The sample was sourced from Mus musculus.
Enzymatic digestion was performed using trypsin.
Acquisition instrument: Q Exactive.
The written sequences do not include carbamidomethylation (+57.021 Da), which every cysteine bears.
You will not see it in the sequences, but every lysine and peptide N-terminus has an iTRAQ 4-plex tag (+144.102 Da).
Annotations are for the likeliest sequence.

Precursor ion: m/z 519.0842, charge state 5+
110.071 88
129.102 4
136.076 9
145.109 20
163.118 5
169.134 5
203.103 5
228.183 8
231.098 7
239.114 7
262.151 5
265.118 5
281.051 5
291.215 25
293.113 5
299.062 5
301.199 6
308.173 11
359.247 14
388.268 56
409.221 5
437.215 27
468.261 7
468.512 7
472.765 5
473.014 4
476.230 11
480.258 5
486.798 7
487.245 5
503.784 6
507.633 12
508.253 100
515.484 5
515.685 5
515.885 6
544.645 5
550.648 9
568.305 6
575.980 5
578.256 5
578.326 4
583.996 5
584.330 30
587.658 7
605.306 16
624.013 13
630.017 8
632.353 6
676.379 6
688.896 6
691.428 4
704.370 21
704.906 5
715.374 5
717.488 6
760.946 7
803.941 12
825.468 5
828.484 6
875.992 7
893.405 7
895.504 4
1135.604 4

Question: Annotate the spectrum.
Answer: b(3) = 508.253, immonium H = 110.071, y(2) = 388.268, y(11)^3+ = 584.330, b(2) = 437.215, y(1) = 291.215, b(5) = 704.370, intact tag = 145.109, b(4) = 605.306, y(4)^2+ = 359.247, y(9)^3+ = 507.633, b(1) = 308.173, immonium Y = 136.076, y(10)^3+ = 550.648, y(12)^3+ = 630.017, y(11)^2+ = 875.992, internal HT = 239.114, internal TE = 231.098, y(9)^2+ = 760.946, y(6)^2+ = 503.784, a(5) = 676.379, precursor-NH3^5+ isotope = 515.885, y(7)^2+ = 568.305, y(4) = 717.488, internal TE-CO = 203.103, a(3) = 480.258, precursor-NH3^5+ = 515.685, a(2) = 409.221, precursor-H2O^5+ = 515.484, y(10)^2+ = 825.468, y(7) = 1135.604

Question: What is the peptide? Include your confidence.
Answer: {"YEAPVHTEIKECEGKPK": 0.99}

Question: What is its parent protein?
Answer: WAP four-disulfide core domain 10 (Wfdc10, Q09TK5), residues 85 to 101.

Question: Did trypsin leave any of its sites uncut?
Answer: Yes, 1: after K10.

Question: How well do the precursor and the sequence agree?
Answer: -2.5 ppm, based on a calculated m/z of 519.0855.